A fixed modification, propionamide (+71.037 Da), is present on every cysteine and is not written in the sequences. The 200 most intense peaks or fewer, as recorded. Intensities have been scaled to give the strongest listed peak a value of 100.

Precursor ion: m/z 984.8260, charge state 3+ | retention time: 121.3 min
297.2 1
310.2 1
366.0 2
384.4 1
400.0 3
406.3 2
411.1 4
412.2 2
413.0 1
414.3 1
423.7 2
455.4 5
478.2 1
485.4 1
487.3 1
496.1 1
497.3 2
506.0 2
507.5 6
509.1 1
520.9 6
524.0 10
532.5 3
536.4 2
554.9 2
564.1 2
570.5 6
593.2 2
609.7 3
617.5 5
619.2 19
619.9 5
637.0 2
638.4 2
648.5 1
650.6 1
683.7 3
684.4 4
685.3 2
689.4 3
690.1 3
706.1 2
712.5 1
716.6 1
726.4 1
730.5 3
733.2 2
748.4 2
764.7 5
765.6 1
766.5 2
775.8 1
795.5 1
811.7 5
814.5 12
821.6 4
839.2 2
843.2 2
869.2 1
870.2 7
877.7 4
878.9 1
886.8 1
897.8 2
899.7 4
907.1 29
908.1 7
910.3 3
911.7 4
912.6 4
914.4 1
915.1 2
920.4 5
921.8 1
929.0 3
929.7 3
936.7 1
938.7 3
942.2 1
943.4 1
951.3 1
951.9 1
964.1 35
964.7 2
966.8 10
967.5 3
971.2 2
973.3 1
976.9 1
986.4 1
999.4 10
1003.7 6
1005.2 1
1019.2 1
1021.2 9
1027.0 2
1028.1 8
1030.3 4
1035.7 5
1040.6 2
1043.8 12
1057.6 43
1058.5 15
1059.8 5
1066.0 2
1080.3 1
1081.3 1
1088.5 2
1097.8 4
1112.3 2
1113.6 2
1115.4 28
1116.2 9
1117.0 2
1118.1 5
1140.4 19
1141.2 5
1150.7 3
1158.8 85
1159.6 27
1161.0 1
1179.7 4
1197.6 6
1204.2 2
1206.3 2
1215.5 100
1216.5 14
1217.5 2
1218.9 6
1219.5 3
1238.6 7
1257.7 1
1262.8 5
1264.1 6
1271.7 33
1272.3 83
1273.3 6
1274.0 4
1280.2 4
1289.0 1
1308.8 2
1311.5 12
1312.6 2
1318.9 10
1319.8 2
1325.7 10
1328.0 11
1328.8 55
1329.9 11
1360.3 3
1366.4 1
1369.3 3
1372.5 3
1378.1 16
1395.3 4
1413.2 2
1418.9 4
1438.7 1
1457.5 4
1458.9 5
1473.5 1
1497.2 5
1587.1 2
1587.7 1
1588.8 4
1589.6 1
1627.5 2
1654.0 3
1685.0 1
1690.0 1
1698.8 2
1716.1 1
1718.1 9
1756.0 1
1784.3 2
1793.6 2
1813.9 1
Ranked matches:
1. TPVIILSDGMIGQMMEPVEFNYRPSK (high)
Mods: none | Elemental formula: C131H210N32O39S3 | Calculated monoisotopic mass: 2951.4595 Da | Mass error: -1.1 ppm | Backbone bonds with an ion: 12 of 25 | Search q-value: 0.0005 | Species: Eubacterium maltosivorans | Precursor neutral mass: 2951.456 Da
Peaks accounted for:
411.1 b4
524.0 b5
619.2 b6-H2O or y10^2
814.5 y13^2
907.1 y15^2
999.4 a10
1021.2 b19^2
1057.6 y18^2
1115.4 y19^2
1140.4 b11
1158.8 y20^2
1197.6 b12
1215.5 y21^2
1271.7 y22^2
1311.5 b23^2
1318.9 y23-H2O^2
1325.7 b13
1328.0 y23^2
1378.1 y24^2

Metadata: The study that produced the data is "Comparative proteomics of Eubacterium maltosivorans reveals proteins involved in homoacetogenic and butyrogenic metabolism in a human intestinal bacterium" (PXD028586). Organism of origin: Eubacterium maltosivorans. Experimental condition: material: cells; time: late exponential phase. The peptides come from proteins digested with trypsin. The fragmentation method was CID, and the measurements were made on LTQ Orbitrap. Expect fragment mass errors of up to 0.5 m/z.